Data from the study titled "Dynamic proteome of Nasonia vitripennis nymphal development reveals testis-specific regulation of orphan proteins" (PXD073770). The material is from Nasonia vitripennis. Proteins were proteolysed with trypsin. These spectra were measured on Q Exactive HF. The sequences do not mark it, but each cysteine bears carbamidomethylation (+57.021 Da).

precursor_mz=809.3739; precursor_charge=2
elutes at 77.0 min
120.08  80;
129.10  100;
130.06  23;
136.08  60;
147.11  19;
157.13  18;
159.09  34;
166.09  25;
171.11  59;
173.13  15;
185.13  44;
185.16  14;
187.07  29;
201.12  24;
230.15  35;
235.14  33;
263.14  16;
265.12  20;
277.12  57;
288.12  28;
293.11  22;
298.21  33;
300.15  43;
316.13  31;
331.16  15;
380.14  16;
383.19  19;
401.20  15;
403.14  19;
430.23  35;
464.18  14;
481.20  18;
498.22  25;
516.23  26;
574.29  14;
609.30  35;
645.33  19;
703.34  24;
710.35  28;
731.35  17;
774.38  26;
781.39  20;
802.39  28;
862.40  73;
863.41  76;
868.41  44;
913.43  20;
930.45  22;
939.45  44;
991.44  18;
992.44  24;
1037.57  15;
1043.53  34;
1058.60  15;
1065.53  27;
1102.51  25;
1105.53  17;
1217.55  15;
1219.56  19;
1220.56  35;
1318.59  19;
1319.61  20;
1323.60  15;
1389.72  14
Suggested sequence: LGETDYASATKWEF 99%
Mods: none
Formula: C74H104N16O25
Monoisotopic mass: 1616.7359 Da
Precursor error: -1.6 ppm
Explained intensity: 43%
Bonds covered: 12 of 13
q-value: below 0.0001
Source protein: Fascin-like domain-containing protein (100120455, A0A7M7G902)
Location: 504-517
Organism: Nasonia vitripennis
Order not fixed by the main ion series: L1-G2
Annotation:
mz,ion
166.09,y1
481.20,y3
609.30,y4
710.35,y5
781.39,y6
868.41,y7
939.45,y8
1102.51,y9
1217.55,y10
1318.59,y11
171.11,b2
300.15,b3
401.20,b4
516.23,b5
1323.60,b12
277.12,y2-18
383.19,b4-18
498.22,b5-18
991.44,b10-18
288.12,int GET
331.16,int ASAT
380.14,int TDY
403.14,int GETD
120.08,Imm-F
136.08,Imm-Y
159.09,Imm-W
Probable second peptide in the scan: YVSLLLQAATEPDAK, 2+, precursor 809.94. Ions: y1 147.11, b2 263.14, y4 430.23, y7 731.35, y8 802.39, y9 930.45, y10 1043.53